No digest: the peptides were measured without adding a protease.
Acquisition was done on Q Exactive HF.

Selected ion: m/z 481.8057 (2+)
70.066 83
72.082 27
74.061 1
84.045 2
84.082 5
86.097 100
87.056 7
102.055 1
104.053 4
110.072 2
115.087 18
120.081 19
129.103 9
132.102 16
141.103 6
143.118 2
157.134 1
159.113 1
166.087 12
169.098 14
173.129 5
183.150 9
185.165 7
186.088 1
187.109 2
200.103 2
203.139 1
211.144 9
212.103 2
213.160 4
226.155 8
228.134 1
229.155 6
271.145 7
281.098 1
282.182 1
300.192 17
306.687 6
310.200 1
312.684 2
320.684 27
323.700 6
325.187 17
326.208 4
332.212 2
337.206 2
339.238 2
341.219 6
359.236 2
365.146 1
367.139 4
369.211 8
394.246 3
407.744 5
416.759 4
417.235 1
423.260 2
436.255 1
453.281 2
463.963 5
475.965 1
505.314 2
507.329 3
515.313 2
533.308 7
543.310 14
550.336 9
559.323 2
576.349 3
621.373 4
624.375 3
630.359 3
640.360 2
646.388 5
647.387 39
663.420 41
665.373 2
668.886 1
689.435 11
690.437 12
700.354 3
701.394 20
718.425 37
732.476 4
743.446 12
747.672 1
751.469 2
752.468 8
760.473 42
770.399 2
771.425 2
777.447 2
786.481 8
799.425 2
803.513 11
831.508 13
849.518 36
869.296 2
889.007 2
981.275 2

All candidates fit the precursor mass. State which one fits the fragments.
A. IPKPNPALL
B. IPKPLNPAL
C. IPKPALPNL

IPKPLNPAL, listed as B. Matched b and y ions: 10 for A, 12 for B and 9 for C.

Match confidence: good
Ions assigned: immonium P 70.066; immonium K-NH3 84.082; immonium L/I 86.097; immonium N 87.056; y1 132.102; internal-PA-CO 141.103; internal-PA 169.098; a2 183.150; y2 203.139; b2 211.144; internal-NP 212.103; internal-PK 226.155; internal-LN 228.134; y3-H2O 282.182; y3 300.192; b6-NH3^2+ 323.700; internal-PLN 325.187; b6^2+ 332.212; b3 339.238; b8-NH3^2+ 407.744; internal-KPLN 453.281; internal-PKPLN 550.336; y6 624.375; b6-NH3 646.388; internal-PKPLNP 647.387; b6 663.420; a7 732.476; b7-NH3 743.446; y7 752.468; b7 760.473; a8 803.513; b8 831.508; y8 849.518